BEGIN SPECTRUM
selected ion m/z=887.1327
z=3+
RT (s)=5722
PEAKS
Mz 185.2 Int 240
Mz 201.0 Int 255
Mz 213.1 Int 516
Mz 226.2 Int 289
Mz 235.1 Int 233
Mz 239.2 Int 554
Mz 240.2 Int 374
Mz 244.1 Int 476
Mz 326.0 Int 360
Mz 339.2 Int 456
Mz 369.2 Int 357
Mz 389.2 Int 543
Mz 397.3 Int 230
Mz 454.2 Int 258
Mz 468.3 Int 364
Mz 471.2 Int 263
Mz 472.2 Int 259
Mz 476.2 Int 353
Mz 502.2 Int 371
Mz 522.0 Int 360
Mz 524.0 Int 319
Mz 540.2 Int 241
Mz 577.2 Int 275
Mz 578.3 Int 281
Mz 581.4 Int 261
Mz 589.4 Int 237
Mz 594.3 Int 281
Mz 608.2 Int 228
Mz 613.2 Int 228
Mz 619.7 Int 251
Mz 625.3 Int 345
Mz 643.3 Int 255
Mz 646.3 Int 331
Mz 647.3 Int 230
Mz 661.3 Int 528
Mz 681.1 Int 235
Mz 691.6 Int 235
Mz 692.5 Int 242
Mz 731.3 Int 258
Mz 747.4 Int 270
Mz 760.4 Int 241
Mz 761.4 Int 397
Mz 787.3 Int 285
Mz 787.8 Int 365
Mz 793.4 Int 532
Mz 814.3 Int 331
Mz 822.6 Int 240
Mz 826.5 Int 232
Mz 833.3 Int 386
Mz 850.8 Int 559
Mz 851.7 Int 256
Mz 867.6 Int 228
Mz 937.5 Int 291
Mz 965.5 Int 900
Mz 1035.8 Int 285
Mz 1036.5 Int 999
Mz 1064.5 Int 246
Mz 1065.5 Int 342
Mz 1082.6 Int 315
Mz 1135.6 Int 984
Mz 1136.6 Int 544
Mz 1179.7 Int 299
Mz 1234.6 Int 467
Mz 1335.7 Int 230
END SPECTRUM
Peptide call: QKPQITEEQLETVVAD[Carbamidomethyl]FSGLLEK
Est. probability: 0.40
Alternative assignments: none close
Observed mass: 2658.376 Da
Fragment assignments:
389.2: y3
397.3: y7 2+
502.2: y4
578.3: b5-NH3
646.3: y6
793.4: y7
937.5: b8-NH3
965.5: y8
1036.5: y9
1064.5: b9-H2O
1082.6: b9
1135.6: y10
1136.6: y10 isotope
1234.6: y11
1335.7: y12

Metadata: The digest was prepared with trypsin. Which fragmentation method? HCD. Fragment masses are of low resolution, good to about 0.5 m/z.